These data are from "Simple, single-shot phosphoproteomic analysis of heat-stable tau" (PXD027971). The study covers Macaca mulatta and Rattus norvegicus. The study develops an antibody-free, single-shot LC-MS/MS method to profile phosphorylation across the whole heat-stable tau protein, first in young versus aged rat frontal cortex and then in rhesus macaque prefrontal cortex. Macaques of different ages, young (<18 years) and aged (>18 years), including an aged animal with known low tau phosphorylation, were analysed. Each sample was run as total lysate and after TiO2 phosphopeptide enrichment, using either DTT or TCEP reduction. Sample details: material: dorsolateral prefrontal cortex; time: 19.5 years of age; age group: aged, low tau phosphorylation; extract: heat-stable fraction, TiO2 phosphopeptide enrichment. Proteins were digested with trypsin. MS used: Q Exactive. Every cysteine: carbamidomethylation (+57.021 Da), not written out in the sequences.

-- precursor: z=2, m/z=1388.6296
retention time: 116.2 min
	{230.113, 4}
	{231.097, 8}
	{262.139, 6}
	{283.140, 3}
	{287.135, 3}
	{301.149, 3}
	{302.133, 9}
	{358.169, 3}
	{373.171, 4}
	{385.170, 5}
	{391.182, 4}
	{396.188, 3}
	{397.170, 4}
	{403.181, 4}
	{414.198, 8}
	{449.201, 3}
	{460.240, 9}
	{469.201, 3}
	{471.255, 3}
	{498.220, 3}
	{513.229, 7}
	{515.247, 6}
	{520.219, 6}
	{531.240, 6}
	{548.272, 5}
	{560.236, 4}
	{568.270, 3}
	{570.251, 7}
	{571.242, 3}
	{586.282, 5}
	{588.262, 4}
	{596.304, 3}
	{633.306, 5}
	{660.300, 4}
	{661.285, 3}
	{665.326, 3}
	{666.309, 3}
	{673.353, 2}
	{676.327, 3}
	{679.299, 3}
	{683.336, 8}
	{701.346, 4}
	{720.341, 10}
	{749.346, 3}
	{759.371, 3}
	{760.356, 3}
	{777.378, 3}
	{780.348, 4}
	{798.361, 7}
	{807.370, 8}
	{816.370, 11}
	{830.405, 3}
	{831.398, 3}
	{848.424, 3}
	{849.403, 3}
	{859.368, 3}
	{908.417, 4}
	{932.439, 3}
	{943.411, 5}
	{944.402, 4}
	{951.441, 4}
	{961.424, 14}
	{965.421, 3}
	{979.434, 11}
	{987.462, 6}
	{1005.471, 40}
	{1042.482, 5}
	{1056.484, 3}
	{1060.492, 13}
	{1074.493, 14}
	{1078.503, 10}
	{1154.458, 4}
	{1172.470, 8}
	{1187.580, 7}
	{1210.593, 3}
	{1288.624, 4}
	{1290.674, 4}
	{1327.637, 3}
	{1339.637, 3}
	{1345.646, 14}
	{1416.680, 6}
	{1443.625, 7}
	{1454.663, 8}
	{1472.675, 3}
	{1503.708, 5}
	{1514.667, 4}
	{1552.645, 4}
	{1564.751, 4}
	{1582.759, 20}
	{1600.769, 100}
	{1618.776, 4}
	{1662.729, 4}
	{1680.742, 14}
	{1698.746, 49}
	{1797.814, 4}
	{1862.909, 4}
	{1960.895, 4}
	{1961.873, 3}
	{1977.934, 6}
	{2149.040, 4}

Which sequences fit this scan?
  TEATQGLDYVPSAGTIS[Phospho]PTSSLEEDK - very strong, 99%

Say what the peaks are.
ion	m/z
y16-H3PO4	1600.769
y16	1698.746
y9	1005.471
y13-H3PO4	1345.646
y10-H3PO4	1074.493
y16-H2O	1680.742
b9-H2O	961.424
b10-H2O	1060.492
b9	979.434
b8	816.370
y6	720.341
b10	1078.503
b3	302.133
y10	1172.470
b2	231.097
internal-QGLD	414.198
y7	807.370
b7-H2O	683.336
b8-H2O	798.361
y13	1443.625
y11-H3PO4	1187.580
b6-H2O	570.251
b5-H2O	513.229
y4	520.219
y9-H2O	987.462
b5	531.240
y19-H3PO4	1977.934
y14-H3PO4	1416.680
y2	262.139
y5	633.306
b4-H2O	385.170
y15-H3PO4	1503.708
b7	701.346
internal-TQ	230.113
y8	908.417
b4	403.181
y3-H2O	373.171
y18	1960.895
y18-H3PO4	1862.909
y17	1797.814
y3	391.182
b6	588.262
a9	951.441
y10-H2O	1154.458
y12-H3PO4	1288.624
y14	1514.667
parent-H3PO4^2	1339.637
internal-ATQ-H2O	283.140
internal-ATQ	301.149
internal-GLDY	449.201
internal-ATQG	358.169
internal-TQG	287.135
a7	673.353

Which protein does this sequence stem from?
Microtubule-associated protein 1A (Map1a, P34926, Rattus norvegicus), residues 878 to 903; it is shared, with other genes numbering 3.

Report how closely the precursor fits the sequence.
Calculation gives m/z 1388.6260, hence an error of +2.6 ppm.